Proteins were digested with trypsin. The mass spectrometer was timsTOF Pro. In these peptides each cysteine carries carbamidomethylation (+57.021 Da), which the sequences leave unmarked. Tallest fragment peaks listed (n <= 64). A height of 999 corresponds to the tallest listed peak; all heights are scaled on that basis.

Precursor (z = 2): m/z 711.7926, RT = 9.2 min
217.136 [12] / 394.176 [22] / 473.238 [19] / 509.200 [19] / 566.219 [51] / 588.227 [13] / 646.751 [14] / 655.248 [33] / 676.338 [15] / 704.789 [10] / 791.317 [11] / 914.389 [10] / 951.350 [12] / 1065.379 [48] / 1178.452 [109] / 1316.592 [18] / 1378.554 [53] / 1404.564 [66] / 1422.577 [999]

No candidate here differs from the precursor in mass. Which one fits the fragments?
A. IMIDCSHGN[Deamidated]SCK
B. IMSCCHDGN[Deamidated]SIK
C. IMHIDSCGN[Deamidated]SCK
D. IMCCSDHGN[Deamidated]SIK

Option: A; peptide: IMIDCSHGN[Deamidated]SCK. Matched b and y ions: 8 for A, 2 for B, 6 for C and 2 for D.

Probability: 0.99
Fragment assignments:
* 394.176 = y3
* 509.200 = y4
* 566.219 = y5
* 1065.379 = y9
* 1178.452 = y10
* 655.248 = y11++
* 473.238 = b4
* 914.389 = b8
* 646.751 = y11-NH3++
* 217.136 = a2
* 1422.577 = p